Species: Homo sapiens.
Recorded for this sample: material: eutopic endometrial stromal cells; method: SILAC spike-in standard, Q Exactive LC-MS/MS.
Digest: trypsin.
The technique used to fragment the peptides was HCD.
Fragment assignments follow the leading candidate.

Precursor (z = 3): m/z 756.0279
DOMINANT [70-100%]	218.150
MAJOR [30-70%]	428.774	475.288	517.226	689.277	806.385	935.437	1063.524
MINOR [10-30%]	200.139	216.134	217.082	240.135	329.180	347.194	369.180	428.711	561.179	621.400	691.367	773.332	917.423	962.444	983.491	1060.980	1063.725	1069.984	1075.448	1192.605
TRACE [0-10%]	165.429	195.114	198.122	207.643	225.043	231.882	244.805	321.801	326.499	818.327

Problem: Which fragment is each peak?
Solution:
mz,ion
218.150,y2 +AK
347.194,y3 +E
475.288,y4 +K
691.367,y6 +SE
806.385,y7 +D
935.437,y8 +E
1063.524,y9 +K
216.134,b2 +KS
517.226,b5 +EGD
689.277,b7 +GD
1075.448,b10 +KEE
200.139,y2-H2O
329.180,y3-H2O
917.423,y8-H2O
1060.980,y19-NH3 2+
198.122,b2-H2O
217.082,SE internal

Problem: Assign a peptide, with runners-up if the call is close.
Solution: KSEGDGDKEEKKEDSEKEAK (99%)

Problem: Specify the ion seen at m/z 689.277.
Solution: m/z 689.277 is due to b7, that is, the first 7 residues (KSEGDGD), charge 1+.